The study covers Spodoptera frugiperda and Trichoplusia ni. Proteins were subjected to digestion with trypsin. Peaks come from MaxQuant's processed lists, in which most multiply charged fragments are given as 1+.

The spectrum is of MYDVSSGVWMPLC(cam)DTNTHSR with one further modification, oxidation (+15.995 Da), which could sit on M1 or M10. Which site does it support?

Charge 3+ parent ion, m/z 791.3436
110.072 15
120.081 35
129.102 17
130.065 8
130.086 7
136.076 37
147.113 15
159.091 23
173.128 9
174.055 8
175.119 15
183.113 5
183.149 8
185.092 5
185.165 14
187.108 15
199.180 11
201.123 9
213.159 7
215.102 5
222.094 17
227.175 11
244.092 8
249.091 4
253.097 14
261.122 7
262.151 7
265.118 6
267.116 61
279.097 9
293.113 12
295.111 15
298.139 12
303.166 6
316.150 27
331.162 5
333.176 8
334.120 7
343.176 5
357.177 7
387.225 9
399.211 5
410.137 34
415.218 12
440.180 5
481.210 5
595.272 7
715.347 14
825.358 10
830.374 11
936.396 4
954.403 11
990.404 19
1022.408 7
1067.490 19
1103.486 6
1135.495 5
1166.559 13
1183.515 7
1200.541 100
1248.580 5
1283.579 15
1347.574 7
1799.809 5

The site is M10, that is, MYDVSSGVWM(ox)PLC(cam)DTNTHSR. M10, not M1, is consistent with b2 at 295.111, b3 at 410.137 and y11 at 1347.574.

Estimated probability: 99%
Peak labels: imm. H = 110.072 | imm. Y = 136.076 | imm. W = 159.091 | y1 = 175.119 | internal VS = 187.108 | internal DV = 215.102 | y2 = 262.151 | a2 = 267.116 | internal YD = 279.097 | b2 = 295.111 | internal VSSG = 331.162 | internal WM(ox) = 334.120 | internal GVW = 343.176 | y3 = 399.211 | b3 = 410.137 | y6 = 715.347 | y7 = 830.374 | y8 = 990.404 | y9 = 1103.486 | y10-NH3 = 1183.515 | y10 = 1200.541 | y11-CH4SO = 1283.579 | y11 = 1347.574 | y16-CH4SO = 1799.809